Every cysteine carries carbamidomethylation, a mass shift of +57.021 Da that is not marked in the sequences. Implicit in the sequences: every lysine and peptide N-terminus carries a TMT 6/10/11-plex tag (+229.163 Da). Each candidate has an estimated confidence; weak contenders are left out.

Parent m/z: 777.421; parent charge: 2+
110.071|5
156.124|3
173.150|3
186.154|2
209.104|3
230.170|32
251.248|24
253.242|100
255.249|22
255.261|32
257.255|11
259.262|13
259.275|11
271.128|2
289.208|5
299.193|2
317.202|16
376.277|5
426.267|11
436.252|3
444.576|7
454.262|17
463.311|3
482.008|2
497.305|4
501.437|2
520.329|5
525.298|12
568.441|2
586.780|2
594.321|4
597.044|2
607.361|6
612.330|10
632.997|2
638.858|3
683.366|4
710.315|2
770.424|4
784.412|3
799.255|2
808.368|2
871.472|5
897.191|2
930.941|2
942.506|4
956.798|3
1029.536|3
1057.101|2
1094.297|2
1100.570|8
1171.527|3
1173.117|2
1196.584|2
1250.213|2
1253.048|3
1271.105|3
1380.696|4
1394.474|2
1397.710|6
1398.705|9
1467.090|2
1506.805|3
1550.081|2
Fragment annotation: 230.170: whole tag | 454.262: b2 | 317.202: b1 | 525.298: b3 | 426.267: a2 | 612.330: b4 | 1100.570: y9 | 607.361: y4 | 871.472: y6 | 376.277: y1 | 110.071: Imm-H | 289.208: a1 | 520.329: y3 | 683.366: b5 | 497.305: a3 | 770.424: y5 | 942.506: y7 | 594.321: b4-H2O | 1029.536: y8 | 436.252: b2-H2O | 784.412: b6 | 463.311: y2
Likeliest peptide: SHASATYSGSK
Match confidence: 99%
Modifications: only the fixed ones
Chemical formula: C61[13C]8H110N16[15N]2O22
Matched intensity: 35%
Bond coverage: 10 of 10
From protein: VWFD domain-containing protein (MGAL_10B092382A, A0A8B6HNF8)
Neutral mass: 1552.827 Da
Residues whose order the peaks leave open: none

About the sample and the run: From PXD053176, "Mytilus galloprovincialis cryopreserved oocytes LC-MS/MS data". Species: Mytilus galloprovincialis. Proteolysis was carried out with trypsin. Acquisition instrument: LTQ Orbitrap Elite.